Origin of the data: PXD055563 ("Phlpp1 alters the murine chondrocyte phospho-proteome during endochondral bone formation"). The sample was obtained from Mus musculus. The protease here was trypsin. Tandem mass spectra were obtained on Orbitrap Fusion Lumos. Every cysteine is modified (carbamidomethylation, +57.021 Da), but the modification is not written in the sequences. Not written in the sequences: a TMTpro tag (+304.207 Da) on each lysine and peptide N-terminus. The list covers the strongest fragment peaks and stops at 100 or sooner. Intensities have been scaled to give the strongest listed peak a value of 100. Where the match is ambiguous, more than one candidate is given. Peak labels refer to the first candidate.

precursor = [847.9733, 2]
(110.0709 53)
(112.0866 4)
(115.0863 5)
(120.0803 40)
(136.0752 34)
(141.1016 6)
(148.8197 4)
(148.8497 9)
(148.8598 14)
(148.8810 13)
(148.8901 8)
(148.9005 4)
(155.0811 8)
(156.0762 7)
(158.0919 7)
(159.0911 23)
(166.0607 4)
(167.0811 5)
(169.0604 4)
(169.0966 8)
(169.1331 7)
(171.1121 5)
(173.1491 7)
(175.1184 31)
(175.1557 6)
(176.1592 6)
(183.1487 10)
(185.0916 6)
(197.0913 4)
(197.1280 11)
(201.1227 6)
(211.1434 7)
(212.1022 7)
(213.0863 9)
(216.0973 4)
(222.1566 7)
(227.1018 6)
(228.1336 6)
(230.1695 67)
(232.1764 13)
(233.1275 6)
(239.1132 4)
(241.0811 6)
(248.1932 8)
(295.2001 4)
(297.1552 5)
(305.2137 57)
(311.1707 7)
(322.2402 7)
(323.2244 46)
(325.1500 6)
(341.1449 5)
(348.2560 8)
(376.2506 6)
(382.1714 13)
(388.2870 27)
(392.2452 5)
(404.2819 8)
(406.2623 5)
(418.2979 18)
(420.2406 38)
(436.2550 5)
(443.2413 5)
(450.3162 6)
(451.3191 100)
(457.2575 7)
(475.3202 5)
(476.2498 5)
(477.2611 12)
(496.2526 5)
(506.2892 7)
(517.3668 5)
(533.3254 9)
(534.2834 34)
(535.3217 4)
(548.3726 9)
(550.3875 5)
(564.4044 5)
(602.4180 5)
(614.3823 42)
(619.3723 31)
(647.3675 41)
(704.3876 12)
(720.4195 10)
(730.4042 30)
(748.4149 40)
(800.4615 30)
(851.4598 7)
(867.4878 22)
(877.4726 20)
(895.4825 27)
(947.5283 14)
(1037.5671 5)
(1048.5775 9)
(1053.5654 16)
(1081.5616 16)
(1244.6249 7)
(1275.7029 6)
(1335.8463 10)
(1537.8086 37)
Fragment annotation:
- 451.3191: y1
- 614.3823: y2
- 800.4615: y3
- 947.5283: y4
- 1048.5775: y5
- 1275.7029: y8
- 420.2406: b1
- 477.2611: b2
- 534.2834: b3
- 647.3675: b4
- 748.4149: b5
- 895.4825: b6
- 1081.5616: b7
- 1244.6249: b8
- 730.4042: b5-H2O
- 877.4726: b6-H2O
- 392.2452: a1
- 506.2892: a3
- 619.3723: a4
- 720.4195: a5
- 867.4878: a6
- 1053.5654: a7
- 228.1336: int(GGL)
- 120.0803: imm. F
- 136.0752: imm. Y
- 159.0911: imm. W
- 305.2137: whole tag
Call: DGGLTFWYK, high
PTMs: only the fixed ones
Formula: C69[13C]14H121N13[15N]4O20
Precursor mass error: -0.3 ppm
Bonds covered: 8 of 8
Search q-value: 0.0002